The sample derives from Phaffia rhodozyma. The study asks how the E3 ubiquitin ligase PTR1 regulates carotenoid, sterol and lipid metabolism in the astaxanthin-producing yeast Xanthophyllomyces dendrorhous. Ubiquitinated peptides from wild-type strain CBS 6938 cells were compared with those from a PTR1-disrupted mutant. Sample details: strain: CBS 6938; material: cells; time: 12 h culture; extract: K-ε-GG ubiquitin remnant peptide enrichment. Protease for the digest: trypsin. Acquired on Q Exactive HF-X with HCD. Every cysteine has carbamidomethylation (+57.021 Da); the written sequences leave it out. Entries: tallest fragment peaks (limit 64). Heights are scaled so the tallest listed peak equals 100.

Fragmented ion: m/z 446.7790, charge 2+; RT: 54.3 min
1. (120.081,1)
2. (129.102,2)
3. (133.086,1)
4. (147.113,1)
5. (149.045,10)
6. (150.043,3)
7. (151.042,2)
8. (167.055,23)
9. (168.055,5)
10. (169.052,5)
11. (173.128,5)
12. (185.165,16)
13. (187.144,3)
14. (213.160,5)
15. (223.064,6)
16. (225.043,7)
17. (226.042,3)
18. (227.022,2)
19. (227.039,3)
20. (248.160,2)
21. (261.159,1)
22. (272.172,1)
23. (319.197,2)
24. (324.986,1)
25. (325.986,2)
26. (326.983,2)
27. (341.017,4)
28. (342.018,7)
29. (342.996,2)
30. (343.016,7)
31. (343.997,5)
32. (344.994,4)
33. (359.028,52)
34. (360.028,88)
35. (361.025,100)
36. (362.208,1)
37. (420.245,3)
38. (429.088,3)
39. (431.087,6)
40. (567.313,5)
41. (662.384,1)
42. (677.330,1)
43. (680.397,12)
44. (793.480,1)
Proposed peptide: VIIFTATK (prob. 90%)
Mods: none; Elemental formula: C43H73N9O11; Theoretical neutral mass: 891.5430 Da; Precursor error: +0.6 ppm; Share of listed intensity explained: 13%; Backbone bonds with an ion: 7 of 7; Protein match: ATP-dependent RNA helicase DBP2-A (A0A0F7SPJ4); Residues: 371-378; Species: Phaffia rhodozyma; Order not shown by the fragments: none
Annotation:
a2	185.165
y6	680.397
b2	213.160
y5	567.313
y4	420.245
y2	248.160
y3	319.197
y1-H2O	129.102
F immonium	120.081
y1	147.113
y7	793.480
y6-H2O	662.384